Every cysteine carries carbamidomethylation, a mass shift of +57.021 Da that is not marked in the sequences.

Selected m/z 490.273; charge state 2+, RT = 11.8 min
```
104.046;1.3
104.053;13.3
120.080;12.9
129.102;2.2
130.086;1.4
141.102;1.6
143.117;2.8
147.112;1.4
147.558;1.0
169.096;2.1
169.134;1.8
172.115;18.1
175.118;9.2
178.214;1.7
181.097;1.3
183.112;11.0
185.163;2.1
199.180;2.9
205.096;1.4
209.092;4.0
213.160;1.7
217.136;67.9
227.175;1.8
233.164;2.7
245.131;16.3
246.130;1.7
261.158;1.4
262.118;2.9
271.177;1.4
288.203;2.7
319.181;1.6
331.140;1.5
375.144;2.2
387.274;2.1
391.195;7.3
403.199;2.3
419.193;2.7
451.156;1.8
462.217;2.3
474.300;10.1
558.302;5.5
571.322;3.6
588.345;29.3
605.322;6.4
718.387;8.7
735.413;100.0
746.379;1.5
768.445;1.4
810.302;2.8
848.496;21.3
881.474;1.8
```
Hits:
1) MLFNSVLR (near certain)
Modifications: none
Theoretical neutral mass: 978.5321 Da
Cleavages seen: 7 of 7
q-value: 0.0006
Neutral mass: 978.531 Da
Labelled peaks:
```
104.046;1.3 = unassigned
104.053;13.3 = immonium M
120.080;12.9 = immonium F
129.102;2.2 = unassigned
130.086;1.4 = unassigned
141.102;1.6 = unassigned
143.117;2.8 = unassigned
147.112;1.4 = unassigned
147.558;1.0 = unassigned
169.096;2.1 = unassigned
169.134;1.8 = unassigned
172.115;18.1 = unassigned
175.118;9.2 = y1
178.214;1.7 = unassigned
181.097;1.3 = unassigned
183.112;11.0 = unassigned
185.163;2.1 = int VL-CO
199.180;2.9 = unassigned
205.096;1.4 = unassigned
209.092;4.0 = unassigned
213.160;1.7 = int VL
217.136;67.9 = a2
227.175;1.8 = unassigned
233.164;2.7 = int LF-CO
245.131;16.3 = b2
246.130;1.7 = unassigned
261.158;1.4 = int LF
262.118;2.9 = int FN
271.177;1.4 = y2-NH3
288.203;2.7 = y2
319.181;1.6 = unassigned
331.140;1.5 = unassigned
375.144;2.2 = unassigned
387.274;2.1 = y3
391.195;7.3 = unassigned
403.199;2.3 = unassigned
419.193;2.7 = unassigned
451.156;1.8 = unassigned
462.217;2.3 = unassigned
474.300;10.1 = y4
558.302;5.5 = unassigned
571.322;3.6 = y5-NH3
588.345;29.3 = y5
605.322;6.4 = unassigned
718.387;8.7 = y6-NH3
735.413;100.0 = y6
746.379;1.5 = unassigned
768.445;1.4 = unassigned
810.302;2.8 = unassigned
848.496;21.3 = y7
881.474;1.8 = unassigned
```

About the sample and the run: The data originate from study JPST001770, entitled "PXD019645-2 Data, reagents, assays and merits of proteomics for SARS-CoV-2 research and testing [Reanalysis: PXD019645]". Digested with trypsin. For these measurements the instrument was Orbitrap Fusion Lumos.